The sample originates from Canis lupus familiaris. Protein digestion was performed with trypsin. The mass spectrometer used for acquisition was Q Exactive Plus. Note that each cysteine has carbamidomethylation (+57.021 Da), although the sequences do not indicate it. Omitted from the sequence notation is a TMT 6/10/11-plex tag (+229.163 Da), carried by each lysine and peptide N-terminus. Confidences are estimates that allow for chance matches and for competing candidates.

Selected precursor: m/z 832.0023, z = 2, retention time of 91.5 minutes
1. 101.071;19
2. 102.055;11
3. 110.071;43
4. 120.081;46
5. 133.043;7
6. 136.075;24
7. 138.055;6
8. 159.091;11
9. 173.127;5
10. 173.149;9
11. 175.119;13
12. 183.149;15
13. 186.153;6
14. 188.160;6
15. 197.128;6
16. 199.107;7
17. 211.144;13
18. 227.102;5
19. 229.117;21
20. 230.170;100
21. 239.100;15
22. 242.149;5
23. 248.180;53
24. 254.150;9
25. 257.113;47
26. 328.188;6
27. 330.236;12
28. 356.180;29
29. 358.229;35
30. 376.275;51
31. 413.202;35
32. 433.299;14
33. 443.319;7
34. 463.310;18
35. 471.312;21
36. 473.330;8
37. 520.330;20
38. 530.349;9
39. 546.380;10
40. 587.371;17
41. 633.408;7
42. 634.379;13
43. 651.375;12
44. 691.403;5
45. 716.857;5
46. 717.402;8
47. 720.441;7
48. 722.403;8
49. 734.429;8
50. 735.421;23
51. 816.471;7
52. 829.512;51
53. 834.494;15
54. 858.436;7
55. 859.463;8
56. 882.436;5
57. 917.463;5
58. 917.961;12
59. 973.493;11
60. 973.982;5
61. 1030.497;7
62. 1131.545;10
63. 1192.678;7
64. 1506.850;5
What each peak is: 376.275 -> y1 +K, 433.299 -> y2 +G, 546.380 -> y3 +L, 829.512 -> y5 +PW, 1192.678 -> y8 +YTV, 358.229 -> b1 +Q, 471.312 -> b2 +I, 634.379 -> b3 +Y, 735.421 -> b4 +T, 834.494 -> b5 +V, 717.402 -> b4-H2O, 816.471 -> b5-H2O, 330.236 -> a1, 443.319 -> a2, 101.071 -> immonium Q, 136.075 -> immonium Y, 159.091 -> immonium W, 230.170 -> whole tag
Top candidate: QIYTVPWLGK (99%)
Formula: C75[13C]8H129N15[15N]2O18 | Calculated monoisotopic mass: 1661.9911 Da | Error: -0.6 ppm | Intensity explained: 41% | Cleavages seen: 8 of 9 | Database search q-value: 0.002 | Protein match: Cystatin domain-containing protein (A0A8C0P7S5) | Location: 284-293 | Peptide ends: one end was not made by the enzyme | Residues whose order the peaks leave open: P6-W7